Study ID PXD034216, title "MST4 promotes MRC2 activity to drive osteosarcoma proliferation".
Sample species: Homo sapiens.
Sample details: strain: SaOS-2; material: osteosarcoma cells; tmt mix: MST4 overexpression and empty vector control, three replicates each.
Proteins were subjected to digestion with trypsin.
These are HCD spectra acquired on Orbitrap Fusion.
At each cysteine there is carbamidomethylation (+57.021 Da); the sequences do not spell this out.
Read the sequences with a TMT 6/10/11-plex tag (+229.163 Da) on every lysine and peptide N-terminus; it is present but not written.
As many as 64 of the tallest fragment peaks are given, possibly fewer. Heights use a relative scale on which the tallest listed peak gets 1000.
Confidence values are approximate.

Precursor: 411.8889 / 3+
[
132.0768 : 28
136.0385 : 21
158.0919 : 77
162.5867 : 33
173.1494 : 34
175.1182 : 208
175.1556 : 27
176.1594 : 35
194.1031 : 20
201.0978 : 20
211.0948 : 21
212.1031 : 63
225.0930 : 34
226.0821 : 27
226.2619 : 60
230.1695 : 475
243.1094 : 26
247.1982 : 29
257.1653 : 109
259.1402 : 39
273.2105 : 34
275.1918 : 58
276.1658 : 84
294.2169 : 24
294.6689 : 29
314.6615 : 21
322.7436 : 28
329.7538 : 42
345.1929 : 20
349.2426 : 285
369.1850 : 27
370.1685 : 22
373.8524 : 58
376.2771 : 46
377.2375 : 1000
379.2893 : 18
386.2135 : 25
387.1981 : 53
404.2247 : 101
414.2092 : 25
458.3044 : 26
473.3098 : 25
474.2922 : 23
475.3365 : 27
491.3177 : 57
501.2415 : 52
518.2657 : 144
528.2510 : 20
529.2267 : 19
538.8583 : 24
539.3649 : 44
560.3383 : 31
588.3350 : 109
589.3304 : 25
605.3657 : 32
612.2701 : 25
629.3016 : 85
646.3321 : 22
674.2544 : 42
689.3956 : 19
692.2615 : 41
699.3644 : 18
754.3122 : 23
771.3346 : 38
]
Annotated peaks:
m/z 175.1182: y1 +R
m/z 276.1658: y2 +T
m/z 404.2247: y3 +Q
m/z 518.2657: y4 +N
m/z 646.3321: y5 +Q
m/z 377.2375: b1 +F
m/z 474.2922: b2 +P
m/z 588.3350: b3 +N
m/z 158.0919: y1-NH3
m/z 259.1402: y2-NH3
m/z 386.2135: y3-H2O
m/z 387.1981: y3-NH3
m/z 194.1031: y3-NH3++
m/z 501.2415: y4-NH3
m/z 629.3016: y5-NH3
m/z 314.6615: y5-H2O++
m/z 699.3644: b4-NH3
m/z 349.2426: a1
m/z 560.3383: a3
m/z 212.1031: internal PN
m/z 243.1094: internal NQ
m/z 230.1695: cleaved tag
Candidate peptides: {"FPNQNQTR": "near certain, 99%"}
Modifications: only the fixed ones | Formula: C50[13C]4H85N16[15N]O16 | Error: -1.3 ppm | Intensity explained: 68% | Bonds covered: 7 of 7 | Source protein: Cytochrome c oxidase subunit 6B1 (COX6B1, P14854) | Species: Homo sapiens | Observed mass: 1232.645 Da | Residues whose order the peaks leave open: none